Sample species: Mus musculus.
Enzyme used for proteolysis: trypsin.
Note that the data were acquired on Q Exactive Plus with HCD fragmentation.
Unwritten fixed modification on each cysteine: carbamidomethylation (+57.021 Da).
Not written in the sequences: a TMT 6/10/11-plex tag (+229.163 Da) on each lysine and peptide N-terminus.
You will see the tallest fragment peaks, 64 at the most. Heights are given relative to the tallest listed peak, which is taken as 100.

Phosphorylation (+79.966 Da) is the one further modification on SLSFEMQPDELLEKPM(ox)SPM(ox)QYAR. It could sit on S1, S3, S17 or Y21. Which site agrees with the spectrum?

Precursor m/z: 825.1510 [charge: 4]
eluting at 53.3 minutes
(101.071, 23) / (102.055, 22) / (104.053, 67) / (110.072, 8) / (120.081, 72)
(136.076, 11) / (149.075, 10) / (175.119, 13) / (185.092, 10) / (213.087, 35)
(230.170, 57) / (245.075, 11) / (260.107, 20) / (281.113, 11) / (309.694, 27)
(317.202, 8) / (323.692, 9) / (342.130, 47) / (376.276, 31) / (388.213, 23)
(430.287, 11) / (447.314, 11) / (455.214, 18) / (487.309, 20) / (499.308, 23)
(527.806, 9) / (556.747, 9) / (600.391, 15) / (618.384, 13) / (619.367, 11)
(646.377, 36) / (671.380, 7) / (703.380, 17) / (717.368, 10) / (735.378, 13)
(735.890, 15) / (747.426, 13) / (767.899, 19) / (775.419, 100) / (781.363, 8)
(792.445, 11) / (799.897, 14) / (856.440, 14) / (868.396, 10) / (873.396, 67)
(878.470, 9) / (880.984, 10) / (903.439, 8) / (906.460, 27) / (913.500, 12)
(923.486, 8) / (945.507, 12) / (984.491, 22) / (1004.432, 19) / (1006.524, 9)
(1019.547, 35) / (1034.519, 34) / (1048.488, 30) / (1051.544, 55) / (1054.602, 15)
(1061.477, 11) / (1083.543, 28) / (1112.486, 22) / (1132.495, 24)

The answer is S3, corresponding to SLS(ph)FEMQPDELLEKPM(ox)SPM(ox)QYAR. Evidence: b1 at 317.202 and b2 at 430.287. Fits S3. Does not fit S1. The signal assigned to b5 at 873.396, y16++ at 1083.543 and b7 at 1132.495 is compatible with S3 and not with S17. Take b5 at 873.396, y16++ at 1083.543 and b7 at 1132.495: this evidence fits S3 and not Y21.

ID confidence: near certain
Peak assignments: 101.071 is Imm-Q | 102.055 is Imm-E | 104.053 is Imm-M | 120.081 is Imm-F | 136.076 is Imm-Y | 175.119 is y1 | 185.092 is int. SP | 213.087 is int. PD | 230.170 is whole tag | 245.075 is int. DE | 260.107 is int. MQ | 317.202 is b1 | 342.130 is int. PDE | 430.287 is b2 | 455.214 is int. PDEL | 487.309 is int. EK | 499.308 is b3-H3PO4 | 556.747 is y9++ | 600.391 is int. LEK | 646.377 is b4-H3PO4 | 703.380 is y10-CH4SO++ | 717.368 is y6-CH4SO | 735.378 is y10++ | 767.899 is y11-CH4SO++ | 775.419 is b5-H3PO4 | 781.363 is y6 | 799.897 is y11++ | 856.440 is y12++ | 868.396 is y7 | 873.396 is b5 | 906.460 is b6-H3PO4 | 1004.432 is b6 | 1034.519 is b7-H3PO4 | 1048.488 is y9-CH4SO | 1051.544 is y16-CH4SO++ | 1083.543 is y16++ | 1112.486 is y9 | 1132.495 is b7